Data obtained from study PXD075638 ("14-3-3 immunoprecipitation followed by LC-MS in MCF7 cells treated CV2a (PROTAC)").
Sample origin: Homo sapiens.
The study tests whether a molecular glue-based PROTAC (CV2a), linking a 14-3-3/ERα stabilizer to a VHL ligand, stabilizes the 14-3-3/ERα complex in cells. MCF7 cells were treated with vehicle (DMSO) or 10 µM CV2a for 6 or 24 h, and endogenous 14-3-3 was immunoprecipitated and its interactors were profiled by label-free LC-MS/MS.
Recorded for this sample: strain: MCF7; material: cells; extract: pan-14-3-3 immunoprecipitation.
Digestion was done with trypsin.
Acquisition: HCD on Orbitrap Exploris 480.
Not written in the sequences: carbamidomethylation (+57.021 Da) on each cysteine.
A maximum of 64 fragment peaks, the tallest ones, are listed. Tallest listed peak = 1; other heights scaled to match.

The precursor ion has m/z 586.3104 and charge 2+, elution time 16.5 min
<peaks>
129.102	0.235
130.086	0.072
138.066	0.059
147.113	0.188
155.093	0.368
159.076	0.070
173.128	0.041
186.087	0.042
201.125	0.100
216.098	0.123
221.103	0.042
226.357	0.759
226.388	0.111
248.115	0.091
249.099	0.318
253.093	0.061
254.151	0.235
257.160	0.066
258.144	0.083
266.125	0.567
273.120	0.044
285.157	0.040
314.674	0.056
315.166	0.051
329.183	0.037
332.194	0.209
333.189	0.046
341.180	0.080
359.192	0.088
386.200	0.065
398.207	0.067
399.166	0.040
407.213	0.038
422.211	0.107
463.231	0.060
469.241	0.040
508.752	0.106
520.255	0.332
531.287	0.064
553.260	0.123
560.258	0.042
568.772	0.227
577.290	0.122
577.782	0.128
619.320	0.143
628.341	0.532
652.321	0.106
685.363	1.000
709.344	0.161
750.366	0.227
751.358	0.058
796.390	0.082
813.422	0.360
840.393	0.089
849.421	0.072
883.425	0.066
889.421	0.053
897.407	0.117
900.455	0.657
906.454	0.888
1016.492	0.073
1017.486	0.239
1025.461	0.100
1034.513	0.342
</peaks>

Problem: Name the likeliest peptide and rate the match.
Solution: ASISQGPPTASR
ID confidence: secure

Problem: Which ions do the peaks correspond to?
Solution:
159.076  b2
254.151  b3-H2O
273.120  SQG internal
314.674  y6^2+
329.183  ISQ internal
333.189  y3
341.180  b4-H2O
359.192  b4
386.200  ISQG internal
398.207  y8-H2O^2+
407.213  y8^2+
469.241  b5-H2O
531.287  y5
628.341  y6
685.363  y7
796.390  y8-NH3
813.422  y8
883.425  y9-NH3
900.455  y9

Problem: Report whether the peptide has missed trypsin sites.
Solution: None were missed.